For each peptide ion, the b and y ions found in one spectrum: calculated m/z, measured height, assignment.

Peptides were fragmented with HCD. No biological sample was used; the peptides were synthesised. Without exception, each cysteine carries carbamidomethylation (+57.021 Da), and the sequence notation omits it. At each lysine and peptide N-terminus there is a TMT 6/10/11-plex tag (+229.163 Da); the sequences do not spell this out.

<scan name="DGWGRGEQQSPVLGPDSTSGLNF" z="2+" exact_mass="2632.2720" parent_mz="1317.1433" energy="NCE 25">
<mz>345.197 537.267 588.298 725.346 801.421 820.423 937.426 954.974 987.485 994.448 998.490 1049.014 1092.530 1107.532 1115.543 1121.040 1177.582 1234.604 1243.602 1303.653 1330.634 1390.685 1526.755 1639.839 1696.860</mz>
<intensity>53 5 7 17 6 4 20 100 14 52 9 7 16 26 6 11 40 46 23 21 22 5 16 20 6</intensity>
<assignment>"b1+" "y5+" "b3+" "y7+" "b5+" "b13++" "y9+" "b16++" "b7+" "y10+" "b17++" "b18++" "b19++" "y11+" "b8+" "b20++" "b21++" "b22++" "b9+" "y13+" "b10+" "y14+" "b12+" "b13+" "b14+"</assignment>
</scan>

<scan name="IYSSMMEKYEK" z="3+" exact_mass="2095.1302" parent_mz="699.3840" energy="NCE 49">
<mz>343.254 376.276 505.318 506.318 593.350 668.382 680.382 811.422 942.463 1071.505</mz>
<intensity>100 52 29 36 27 22 33 18 6 7</intensity>
<assignment>"b1+" "y1+" "y2+" "b2+" "b3+" "y3+" "b4+" "b5+" "b6+" "b7+"</assignment>
</scan>

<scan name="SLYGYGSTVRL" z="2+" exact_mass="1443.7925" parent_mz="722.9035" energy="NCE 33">
<mz>132.102 288.203 317.202 387.271 430.286 593.350 632.373 650.371 657.356 813.434 852.457 870.456 957.488 1015.521 1058.536 1128.605 1157.604</mz>
<intensity>6 9 77 8 65 48 18 33 100 24 41 19 29 61 28 26 16</intensity>
<assignment>"y1+" "y2+" "b1+" "y3+" "b2+" "b3+" "y6+" "b4+" "b10++" "b5+" "y8+" "b6+" "b7+" "y9+" "b8+" "y10+" "b9+"</assignment>
</scan>

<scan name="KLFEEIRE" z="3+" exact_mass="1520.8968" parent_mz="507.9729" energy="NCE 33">
<mz>148.060 294.218 350.760 417.246 424.294 488.815 546.288 553.337 609.879 675.331 822.399 935.483</mz>
<intensity>4 11 9 43 10 22 6 100 14 4 4 4</intensity>
<assignment>"y1+" "b1++" "b2++" "y3+" "b3++" "b4++" "y4+" "b5++" "b6++" "y5+" "y6+" "y7+"</assignment>
</scan>

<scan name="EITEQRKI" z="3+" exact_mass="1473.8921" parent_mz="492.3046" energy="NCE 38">
<mz>132.102 323.234 359.213 387.263 451.785 472.297 489.360 493.777 502.309 558.851 573.345 702.387 986.547</mz>
<intensity>3 3 24 100 2 25 25 9 7 18 24 42 2</intensity>
<assignment>"y1+" "y3++" "b1+" "y4++" "y5++" "b2+" "y2+" "b6++" "y6++" "y7++" "b3+" "b4+" "b6+"</assignment>
</scan>